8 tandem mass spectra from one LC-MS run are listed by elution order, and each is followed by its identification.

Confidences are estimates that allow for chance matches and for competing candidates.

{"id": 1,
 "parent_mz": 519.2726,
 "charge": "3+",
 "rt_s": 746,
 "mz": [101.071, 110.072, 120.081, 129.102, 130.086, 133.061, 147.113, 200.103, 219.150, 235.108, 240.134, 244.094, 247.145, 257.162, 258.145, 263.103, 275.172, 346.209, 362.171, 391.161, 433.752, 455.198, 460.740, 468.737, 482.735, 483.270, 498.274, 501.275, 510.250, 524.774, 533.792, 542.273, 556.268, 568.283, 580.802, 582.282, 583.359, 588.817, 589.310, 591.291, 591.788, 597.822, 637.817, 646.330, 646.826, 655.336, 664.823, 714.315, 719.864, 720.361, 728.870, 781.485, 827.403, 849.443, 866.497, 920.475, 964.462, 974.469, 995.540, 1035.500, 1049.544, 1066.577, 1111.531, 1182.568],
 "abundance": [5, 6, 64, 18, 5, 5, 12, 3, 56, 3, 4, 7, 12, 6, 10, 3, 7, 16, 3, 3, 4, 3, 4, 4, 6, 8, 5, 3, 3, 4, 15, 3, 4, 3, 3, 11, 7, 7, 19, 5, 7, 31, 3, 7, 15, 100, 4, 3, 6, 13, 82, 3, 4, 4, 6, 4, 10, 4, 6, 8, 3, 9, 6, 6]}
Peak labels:
| m/z | ion |
|---|---|
| 147.113 | y1 +K |
| 275.172 | y2 +Q |
| 346.209 | y3 +A |
| 483.270 | y4 +H |
| 866.497 | y7 +NRL |
| 433.752 | y7²⁺ |
| 995.540 | y8 +E |
| 498.274 | y8²⁺ |
| 1066.577 | y9 +A |
| 533.792 | y9²⁺ |
| 597.822 | y10²⁺ +Q |
| 655.336 | y11²⁺ +D |
| 728.870 | y12²⁺ +F |
| 247.145 | b2 +VF |
| 362.171 | b3 +D |
| 129.102 | y1-H2O |
| 130.086 | y1-NH3 |
| 257.162 | y2-H2O |
| 258.145 | y2-NH3 |
| 1049.544 | y9-NH3 |
| 588.817 | y10-H2O²⁺ |
| 589.310 | y10-NH3²⁺ |
| 646.330 | y11-H2O²⁺ |
| 646.826 | y11-NH3²⁺ |
| 719.864 | y12-H2O²⁺ |
| 720.361 | y12-NH3²⁺ |
| 219.150 | a2 |
| 200.103 | internal-QA |
| 235.108 | internal-FD-CO |
| 244.094 | internal-DQ |
| 263.103 | internal-FD |
| 391.161 | internal-FDQ |
| 101.071 | imm Q |
| 110.072 | imm H |
| 120.081 | imm F |
First choice: VFDQAENRLHAQK [0.99]

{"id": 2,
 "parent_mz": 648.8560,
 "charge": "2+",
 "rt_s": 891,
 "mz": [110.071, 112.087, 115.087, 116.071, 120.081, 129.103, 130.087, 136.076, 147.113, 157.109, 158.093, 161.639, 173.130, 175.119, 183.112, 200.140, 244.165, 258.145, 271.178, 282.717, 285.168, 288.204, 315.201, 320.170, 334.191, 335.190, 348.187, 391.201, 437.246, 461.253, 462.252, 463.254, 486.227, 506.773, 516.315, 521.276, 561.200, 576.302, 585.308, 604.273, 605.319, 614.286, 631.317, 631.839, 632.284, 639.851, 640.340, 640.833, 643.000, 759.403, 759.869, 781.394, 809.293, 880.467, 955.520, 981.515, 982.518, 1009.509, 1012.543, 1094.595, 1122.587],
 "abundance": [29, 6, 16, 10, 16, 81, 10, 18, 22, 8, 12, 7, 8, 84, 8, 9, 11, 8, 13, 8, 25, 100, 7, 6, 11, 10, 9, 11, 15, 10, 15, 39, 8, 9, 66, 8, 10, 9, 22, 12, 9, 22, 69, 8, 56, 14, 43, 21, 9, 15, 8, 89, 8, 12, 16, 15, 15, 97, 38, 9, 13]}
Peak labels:
| m/z | ion |
|---|---|
| 175.119 | y1 +R |
| 288.204 | y2 +I |
| 516.315 | y4 +VE |
| 759.403 | y6 +QD |
| 955.520 | y8 +PV |
| 1012.543 | y9 +G |
| 506.773 | y9²⁺ |
| 285.168 | b3 +AGR |
| 781.394 | b8 |
| 391.201 | b8²⁺ |
| 880.467 | b9 +V |
| 1009.509 | b10 +E |
| 1122.587 | b11 +I |
| 157.109 | y1-H2O |
| 158.093 | y1-NH3 |
| 271.178 | y2-NH3 |
| 521.276 | b6-NH3 |
| 981.515 | a10 |
| 1094.595 | a11 |
| 639.851 | precursor-H2O²⁺ |
| 640.340 | precursor-NH3²⁺ |
| 112.087 | imm R-NH3 |
| 982.518 | a10 M+1 |
First choice: AGRGPVQDVEIR [0.99]

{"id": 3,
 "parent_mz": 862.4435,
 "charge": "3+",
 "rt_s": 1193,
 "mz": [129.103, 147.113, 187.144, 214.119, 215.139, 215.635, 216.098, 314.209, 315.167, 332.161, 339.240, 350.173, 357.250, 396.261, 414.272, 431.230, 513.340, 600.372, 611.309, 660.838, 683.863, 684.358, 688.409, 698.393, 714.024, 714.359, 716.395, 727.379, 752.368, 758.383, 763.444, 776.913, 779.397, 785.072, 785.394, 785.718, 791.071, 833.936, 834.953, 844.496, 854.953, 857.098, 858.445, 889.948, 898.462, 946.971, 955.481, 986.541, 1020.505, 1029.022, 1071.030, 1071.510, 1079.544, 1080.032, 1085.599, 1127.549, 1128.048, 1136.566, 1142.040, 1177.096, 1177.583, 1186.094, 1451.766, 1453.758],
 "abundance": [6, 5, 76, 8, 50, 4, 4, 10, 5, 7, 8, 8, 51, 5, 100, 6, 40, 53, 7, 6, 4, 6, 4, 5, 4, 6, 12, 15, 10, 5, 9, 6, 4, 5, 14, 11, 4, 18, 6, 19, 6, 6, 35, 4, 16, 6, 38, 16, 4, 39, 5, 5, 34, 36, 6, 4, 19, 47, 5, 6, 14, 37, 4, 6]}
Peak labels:
| m/z | ion |
|---|---|
| 858.445 | y8 |
| 986.541 | y9 +K |
| 1085.599 | y10 +V |
| 683.863 | y13²⁺ +SGH |
| 1453.758 | y14 +S |
| 727.379 | y14²⁺ |
| 776.913 | y15²⁺ +V |
| 833.936 | y16²⁺ +N |
| 898.462 | y17²⁺ +E |
| 955.481 | y18²⁺ +N |
| 1029.022 | y19²⁺ +F |
| 1079.544 | y20²⁺ +T |
| 1136.566 | y21²⁺ +N |
| 1186.094 | y22²⁺ +V |
| 791.071 | y22³⁺ |
| 215.139 | b2 +TI |
| 314.209 | b3 +V |
| 889.948 | y17-NH3²⁺ |
| 946.971 | y18-NH3²⁺ |
| 1020.505 | y19-NH3²⁺ |
| 1071.030 | y20-NH3²⁺ |
| 1127.549 | y21-H2O²⁺ |
| 1128.048 | y21-NH3²⁺ |
| 1177.096 | y22-H2O²⁺ |
| 1177.583 | y22-NH3²⁺ |
| 187.144 | a2 |
| 214.119 | internal-VN |
| 216.098 | internal-NT |
| 315.167 | internal-VNT |
First choice: TIVNTFNENVSSGHVKPSGQNLSR [0.99]

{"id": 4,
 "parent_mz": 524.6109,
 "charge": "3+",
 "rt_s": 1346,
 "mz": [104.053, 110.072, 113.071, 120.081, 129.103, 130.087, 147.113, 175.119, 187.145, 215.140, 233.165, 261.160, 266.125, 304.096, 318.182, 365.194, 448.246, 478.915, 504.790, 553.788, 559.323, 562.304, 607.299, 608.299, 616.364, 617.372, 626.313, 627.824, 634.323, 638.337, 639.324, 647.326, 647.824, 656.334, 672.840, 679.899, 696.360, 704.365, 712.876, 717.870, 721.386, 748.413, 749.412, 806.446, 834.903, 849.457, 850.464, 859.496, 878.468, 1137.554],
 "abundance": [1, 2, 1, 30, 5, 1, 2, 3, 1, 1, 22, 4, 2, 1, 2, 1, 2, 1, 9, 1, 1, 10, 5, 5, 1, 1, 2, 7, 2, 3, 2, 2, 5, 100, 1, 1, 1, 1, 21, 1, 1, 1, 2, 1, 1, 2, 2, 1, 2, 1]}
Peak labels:
| m/z | ion |
|---|---|
| 175.119 | y1 +R |
| 638.337 | y6 |
| 448.246 | y8²⁺ +TR |
| 504.790 | y9²⁺ +I |
| 562.304 | y10²⁺ +D |
| 627.824 | y11²⁺ +M |
| 656.334 | y12²⁺ +G |
| 712.876 | y13²⁺ +L |
| 261.160 | b2 +FL |
| 318.182 | b3 +G |
| 878.468 | y8-NH3 |
| 553.788 | y10-NH3²⁺ |
| 647.326 | y12-H2O²⁺ |
| 647.824 | y12-NH3²⁺ |
| 704.365 | y13-NH3²⁺ |
| 233.165 | a2 |
| 187.145 | internal-IT-CO |
| 215.140 | internal-IT |
| 266.125 | internal-HGA |
| 304.096 | internal-GMD |
| 104.053 | imm M |
| 110.072 | imm H |
| 120.081 | imm F |
First choice: FLGMDITRPTHGAR [0.99]

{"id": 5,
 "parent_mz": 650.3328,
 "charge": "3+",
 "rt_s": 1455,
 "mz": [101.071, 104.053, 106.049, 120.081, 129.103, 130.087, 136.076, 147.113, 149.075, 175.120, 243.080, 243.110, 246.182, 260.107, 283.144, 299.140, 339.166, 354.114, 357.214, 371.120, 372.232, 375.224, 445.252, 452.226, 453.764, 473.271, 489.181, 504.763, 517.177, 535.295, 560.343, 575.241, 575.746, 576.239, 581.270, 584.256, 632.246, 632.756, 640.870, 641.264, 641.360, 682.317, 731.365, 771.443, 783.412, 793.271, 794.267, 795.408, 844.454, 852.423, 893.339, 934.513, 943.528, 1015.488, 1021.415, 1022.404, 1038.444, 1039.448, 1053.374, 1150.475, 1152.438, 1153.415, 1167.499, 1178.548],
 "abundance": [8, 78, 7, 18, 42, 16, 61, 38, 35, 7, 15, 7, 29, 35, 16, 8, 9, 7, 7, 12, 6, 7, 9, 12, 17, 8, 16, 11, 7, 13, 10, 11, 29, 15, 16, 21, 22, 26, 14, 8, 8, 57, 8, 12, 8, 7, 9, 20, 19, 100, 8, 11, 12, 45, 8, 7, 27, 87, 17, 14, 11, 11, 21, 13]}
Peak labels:
| m/z | ion |
|---|---|
| 175.120 | y1 +R |
| 452.226 | y3 +NY |
| 581.270 | y4 +E |
| 682.317 | y5 +T |
| 795.408 | y6 +L |
| 852.423 | y7 +G |
| 1015.488 | y8 +Y |
| 1178.548 | y9 +Y |
| 934.513 | b8 |
| 283.144 | b3-NH3 |
| 120.081 | imm F |
| 136.076 | imm Y |
First choice: NGKKPVFYYGLTENYR [0.90]

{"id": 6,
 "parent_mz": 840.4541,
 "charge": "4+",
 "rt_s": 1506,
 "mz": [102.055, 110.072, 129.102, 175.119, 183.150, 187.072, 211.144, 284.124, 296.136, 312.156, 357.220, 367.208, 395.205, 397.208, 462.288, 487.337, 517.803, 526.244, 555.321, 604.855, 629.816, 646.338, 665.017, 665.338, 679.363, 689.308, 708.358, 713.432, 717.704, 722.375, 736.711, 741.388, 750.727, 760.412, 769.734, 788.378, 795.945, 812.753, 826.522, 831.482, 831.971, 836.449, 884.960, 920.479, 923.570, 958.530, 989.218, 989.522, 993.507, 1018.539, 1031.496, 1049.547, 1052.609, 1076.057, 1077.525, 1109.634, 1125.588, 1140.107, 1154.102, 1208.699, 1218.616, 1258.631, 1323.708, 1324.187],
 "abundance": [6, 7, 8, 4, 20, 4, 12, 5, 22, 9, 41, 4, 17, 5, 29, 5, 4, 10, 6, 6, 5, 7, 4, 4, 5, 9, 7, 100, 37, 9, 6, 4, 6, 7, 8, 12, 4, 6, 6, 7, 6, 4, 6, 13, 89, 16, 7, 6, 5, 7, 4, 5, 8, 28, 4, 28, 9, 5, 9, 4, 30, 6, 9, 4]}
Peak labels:
| m/z | ion |
|---|---|
| 175.119 | y1 +R |
| 487.337 | y4 +AKL |
| 713.432 | y6 +PE |
| 357.220 | y6²⁺ |
| 826.522 | y7 +I |
| 923.570 | y8 +P |
| 462.288 | y8²⁺ |
| 1052.609 | y9 +E |
| 1109.634 | y10 +G |
| 555.321 | y10²⁺ |
| 1208.699 | y11 +V |
| 604.855 | y11²⁺ |
| 795.945 | y15²⁺ |
| 958.530 | y18²⁺ +PLD |
| 296.136 | b3 +TGH |
| 395.205 | b4 +V |
| 526.244 | b5 +M |
| 689.308 | b6 +Y |
| 788.378 | b7 +V |
| 1031.496 | b9 +KD |
| 1258.631 | b11 +QV |
| 629.816 | b11²⁺ |
| 722.375 | b13²⁺ +GK |
| 884.960 | b16²⁺ +PLD |
| 920.479 | b17²⁺ +A |
| 646.338 | b18³⁺ +P |
| 1018.539 | b19²⁺ +V |
| 679.363 | b19³⁺ |
| 1076.057 | b20²⁺ +D |
| 717.704 | b20³⁺ |
| 1125.588 | b21²⁺ +V |
| 750.727 | b21³⁺ |
| 1154.102 | b22²⁺ +G |
| 769.734 | b22³⁺ |
| 1218.616 | b23²⁺ +E |
| 812.753 | b23³⁺ |
| 517.803 | y9-H2O²⁺ |
| 367.208 | a4 |
| 183.150 | internal-PL-CO |
| 187.072 | internal-DA |
| 211.144 | internal-PL |
| 284.124 | internal-DAP |
| 312.156 | internal-PVD |
| 397.208 | internal-PLDA |
| 102.055 | imm E |
| 110.072 | imm H |
First choice: TGHVMYVKDQVGKPLDAPVDVGEPIPEAKLR [0.99]

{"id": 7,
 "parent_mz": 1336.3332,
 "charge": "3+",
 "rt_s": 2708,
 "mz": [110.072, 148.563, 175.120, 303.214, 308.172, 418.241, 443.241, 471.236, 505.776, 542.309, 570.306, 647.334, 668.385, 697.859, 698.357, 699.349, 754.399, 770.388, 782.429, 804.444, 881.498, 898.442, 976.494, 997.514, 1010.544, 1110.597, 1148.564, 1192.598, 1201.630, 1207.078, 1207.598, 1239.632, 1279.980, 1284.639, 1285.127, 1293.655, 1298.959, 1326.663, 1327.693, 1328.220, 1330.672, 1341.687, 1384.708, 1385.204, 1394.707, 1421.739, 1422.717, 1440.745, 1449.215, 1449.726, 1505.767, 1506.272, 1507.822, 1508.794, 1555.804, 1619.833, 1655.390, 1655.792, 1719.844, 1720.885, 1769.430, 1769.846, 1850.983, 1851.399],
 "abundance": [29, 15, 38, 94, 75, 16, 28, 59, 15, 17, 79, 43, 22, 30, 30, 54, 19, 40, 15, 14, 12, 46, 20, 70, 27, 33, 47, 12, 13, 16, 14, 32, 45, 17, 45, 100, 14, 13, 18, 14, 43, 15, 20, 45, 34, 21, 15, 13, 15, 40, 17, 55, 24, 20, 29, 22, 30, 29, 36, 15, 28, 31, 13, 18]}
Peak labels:
| m/z | ion |
|---|---|
| 175.120 | y1 +R |
| 303.214 | y2 +K |
| 418.241 | y3 +D |
| 668.385 | y5 +HI |
| 782.429 | y6 +N |
| 881.498 | y7 +V |
| 1010.544 | y8 +E |
| 505.776 | y8²⁺ |
| 1293.655 | y11 +PAD |
| 647.334 | y11²⁺ |
| 1394.707 | y12 +T |
| 697.859 | y12²⁺ |
| 754.399 | y13²⁺ +L |
| 976.494 | y17²⁺ |
| 1449.215 | y26²⁺ |
| 308.172 | b3 +IGH |
| 471.236 | b4 +Y |
| 570.306 | b5 +V |
| 699.349 | b6 +E |
| 770.388 | b7 +A |
| 898.442 | b8 +Q |
| 997.514 | b9 +V |
| 1110.597 | b10 +L |
| 1239.632 | b11 +E |
| 1326.663 | b12 +S |
| 1421.739 | b13-H2O |
| 1422.717 | b13-NH3 |
| 443.241 | a4 |
| 542.309 | a5 |
| 1330.672 | precursor-NH3³⁺ |
| 110.072 | imm H |
| 698.357 | y12²⁺ M+1 |
| 1449.726 | y26²⁺ M+1 |
First choice: IGHYVEAQVLESIGVDMVDESEVLTPADEVNHIDKR [0.99]

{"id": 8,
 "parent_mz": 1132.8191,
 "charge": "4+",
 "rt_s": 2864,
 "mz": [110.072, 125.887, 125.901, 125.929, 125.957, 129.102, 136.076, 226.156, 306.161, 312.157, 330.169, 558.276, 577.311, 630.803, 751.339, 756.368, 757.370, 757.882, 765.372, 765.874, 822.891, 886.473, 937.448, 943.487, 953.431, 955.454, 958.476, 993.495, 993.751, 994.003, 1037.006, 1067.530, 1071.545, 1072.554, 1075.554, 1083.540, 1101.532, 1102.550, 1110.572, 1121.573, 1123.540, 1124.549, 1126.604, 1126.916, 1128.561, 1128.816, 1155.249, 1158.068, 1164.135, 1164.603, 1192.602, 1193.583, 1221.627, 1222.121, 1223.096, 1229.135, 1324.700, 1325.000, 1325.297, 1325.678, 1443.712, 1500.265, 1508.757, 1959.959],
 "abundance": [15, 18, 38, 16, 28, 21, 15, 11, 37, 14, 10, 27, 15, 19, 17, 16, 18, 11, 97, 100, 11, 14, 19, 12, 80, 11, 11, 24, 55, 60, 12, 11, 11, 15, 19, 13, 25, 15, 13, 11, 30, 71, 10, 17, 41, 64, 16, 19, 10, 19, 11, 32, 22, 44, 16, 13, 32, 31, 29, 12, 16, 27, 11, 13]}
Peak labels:
| m/z | ion |
|---|---|
| 953.431 | y7 |
| 1123.540 | y9 +GI |
| 630.803 | y10²⁺ +H |
| 765.372 | y13²⁺ +PAT |
| 822.891 | y14²⁺ +D |
| 993.495 | y17²⁺ +VLE |
| 1037.006 | y18²⁺ +S |
| 1101.532 | y19²⁺ +E |
| 1158.068 | y20²⁺ +I |
| 1222.121 | y21²⁺ +K |
| 330.169 | b3 +VTE |
| 558.276 | b5 +LD |
| 1110.572 | b10 |
| 757.882 | b14²⁺ |
| 937.448 | b17²⁺ +DED |
| 1500.265 | b27²⁺ |
| 1192.602 | b33³⁺ |
| 756.368 | y13-H2O²⁺ |
| 312.157 | b3-H2O |
| 1128.561 | precursor-NH3⁴⁺ |
| 577.311 | internal-PATHGI |
| 110.072 | imm H |
| 136.076 | imm Y |
| 765.874 | y13²⁺ M+1 |
| 1128.816 | precursor-NH3⁴⁺ M+1 |
First choice: VTELDPKQQAGYLADEDVLKIESVLEDPATHGIPSWM(+15.99)FNR [0.90]

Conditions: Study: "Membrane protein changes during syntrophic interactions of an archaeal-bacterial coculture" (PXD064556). The study covers Nitratidesulfovibrio vulgaris str. Hildenborough and Methanococcus maripaludis S2. The sample: treatment: monoculture; material: whole cells; medium: CCMA medium, anaerobic, 37 °C; time: stationary phase. Protease used: trypsin. Which instrument and fragmentation? Orbitrap Exploris 480 and HCD.